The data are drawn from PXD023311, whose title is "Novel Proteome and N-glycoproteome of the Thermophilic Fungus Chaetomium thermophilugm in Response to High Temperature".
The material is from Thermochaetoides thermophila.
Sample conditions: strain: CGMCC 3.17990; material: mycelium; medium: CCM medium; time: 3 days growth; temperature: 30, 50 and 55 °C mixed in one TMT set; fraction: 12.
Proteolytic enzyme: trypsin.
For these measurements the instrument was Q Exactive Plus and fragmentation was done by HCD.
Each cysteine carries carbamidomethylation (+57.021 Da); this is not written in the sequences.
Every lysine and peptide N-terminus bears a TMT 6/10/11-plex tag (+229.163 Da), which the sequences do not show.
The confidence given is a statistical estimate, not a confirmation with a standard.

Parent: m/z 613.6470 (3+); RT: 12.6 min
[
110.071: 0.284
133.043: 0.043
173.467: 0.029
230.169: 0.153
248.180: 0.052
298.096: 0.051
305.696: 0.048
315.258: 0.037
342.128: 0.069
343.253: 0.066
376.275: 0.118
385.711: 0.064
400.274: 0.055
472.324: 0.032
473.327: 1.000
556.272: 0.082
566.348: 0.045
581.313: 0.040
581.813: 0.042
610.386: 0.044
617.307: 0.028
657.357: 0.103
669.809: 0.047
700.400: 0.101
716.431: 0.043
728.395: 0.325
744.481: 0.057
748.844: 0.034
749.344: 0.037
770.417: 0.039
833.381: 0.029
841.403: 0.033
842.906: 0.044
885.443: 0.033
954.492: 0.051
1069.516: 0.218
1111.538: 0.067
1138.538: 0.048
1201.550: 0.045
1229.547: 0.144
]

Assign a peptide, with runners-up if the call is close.
  IGPCAPEDCHPK [secure]

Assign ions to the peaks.
110.071 is H immonium, 133.043 is C(cam) immonium, 230.169 is tag ion, 298.096 is CH internal, 305.696 is y3++, 315.258 is a1, 342.128 is PED internal, 343.253 is b1, 376.275 is y1, 385.711 is y4++, 400.274 is b2, 473.327 is y2, 556.272 is y7++, 610.386 is y3, 657.357 is b4, 700.400 is a5, 728.395 is b5, 748.844 is y11++, 749.344 is y11++ iso1, 770.417 is y4, 885.443 is y5, 954.492 is b7, 1069.516 is b8, 1111.538 is y7, 1201.550 is a9, 1229.547 is b9

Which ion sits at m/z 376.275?
Ion: y1. m/z: 376.275. Corresponds to the last residue (K), charge 1+.

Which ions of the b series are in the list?
b1, b2, b4, b5, b7, b8 and b9.

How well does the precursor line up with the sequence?
We calculate m/z 613.6480, so the error is -1.6 ppm.